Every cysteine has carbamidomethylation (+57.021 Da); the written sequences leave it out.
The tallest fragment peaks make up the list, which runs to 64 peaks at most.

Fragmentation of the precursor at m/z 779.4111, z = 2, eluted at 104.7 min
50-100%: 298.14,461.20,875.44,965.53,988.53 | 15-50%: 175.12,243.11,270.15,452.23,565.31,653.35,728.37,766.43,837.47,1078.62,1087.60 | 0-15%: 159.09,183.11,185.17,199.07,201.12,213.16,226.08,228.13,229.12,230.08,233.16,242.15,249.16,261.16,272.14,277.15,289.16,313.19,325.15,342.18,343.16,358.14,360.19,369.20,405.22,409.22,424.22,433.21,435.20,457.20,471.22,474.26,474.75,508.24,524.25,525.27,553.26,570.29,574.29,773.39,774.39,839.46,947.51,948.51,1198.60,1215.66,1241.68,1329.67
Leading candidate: LDNQVLFYIYNR (confident, 99%)
Modifications: none
Calculated mass: 1556.7987 Da
Mass error: +5.7 ppm
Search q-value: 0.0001
From protein: Hemolymph protein (Q05432)
Protein positions: 209-220
Protein's organism: Bombyx mori
Peaks accounted for: 175.12 y1 | 289.16 y2 | 452.23 y3 | 565.31 y4 | 728.37 y5 | 875.44 y6 | 988.53 y7 | 1087.60 y8 | 1215.66 y9 | 229.12 b2 | 343.16 b3 | 471.22 b4 | 570.29 b5 | 272.14 y2-17 | 435.20 y3-17 | 325.15 b3-18 | 553.26 b5-17 | 201.12 a2 | 342.18 int NQV | 358.14 int DNQ | 424.22 int LFY | 457.20 int DNQV

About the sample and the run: Sample origin: Bombyx mori. Proteins were digested with trypsin. Mass spectrometer: Orbitrap Exploris 480. Fragmentation method: HCD.